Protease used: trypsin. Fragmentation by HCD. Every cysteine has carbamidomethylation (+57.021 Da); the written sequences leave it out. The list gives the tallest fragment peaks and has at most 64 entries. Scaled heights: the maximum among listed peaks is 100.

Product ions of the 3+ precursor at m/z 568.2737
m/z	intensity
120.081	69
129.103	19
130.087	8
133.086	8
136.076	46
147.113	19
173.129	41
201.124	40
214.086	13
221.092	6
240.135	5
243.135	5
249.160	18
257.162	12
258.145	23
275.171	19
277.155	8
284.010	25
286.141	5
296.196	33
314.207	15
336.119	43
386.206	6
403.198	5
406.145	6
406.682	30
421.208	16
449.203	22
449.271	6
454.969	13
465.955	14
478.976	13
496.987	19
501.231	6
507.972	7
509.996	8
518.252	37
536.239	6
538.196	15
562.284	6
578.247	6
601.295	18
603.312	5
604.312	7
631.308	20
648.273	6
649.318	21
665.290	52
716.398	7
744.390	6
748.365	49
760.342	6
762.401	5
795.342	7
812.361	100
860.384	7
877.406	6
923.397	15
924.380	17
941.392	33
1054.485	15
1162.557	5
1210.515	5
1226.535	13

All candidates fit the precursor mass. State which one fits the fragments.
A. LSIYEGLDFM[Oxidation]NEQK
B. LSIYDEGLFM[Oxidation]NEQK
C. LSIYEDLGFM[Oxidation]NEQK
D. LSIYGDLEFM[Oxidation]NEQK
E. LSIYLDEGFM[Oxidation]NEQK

Answer: D

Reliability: 99%
Marked peaks:
812.36: y6
120.08: immonium F
665.29: y5
748.37: y6-64
136.08: immonium Y
336.12: internal YGD
173.13: a2
201.12: b2
518.25: y4
941.39: y7
296.20: b3-18
406.68: y6^2
258.15: y2-17
449.20: internal IYGD
649.32: b6
631.31: b6-18
275.17: y2
147.11: y1
129.10: y1-18
601.30: y5-64
249.16: internal IY-28
924.38: y7-17
421.21: internal SIYG
314.21: b3
923.40: y7-18
1054.49: y8
538.20: internal EFM[Oxidation]N
1226.54: y10
257.16: y2-18
277.16: internal IY
130.09: y1-17
795.34: y6-17
877.41: y7-64
501.23: y4-17
221.09: internal YG
744.39: b7-18
386.21: y3-18
762.40: b7
286.14: internal GDL
243.14: internal LE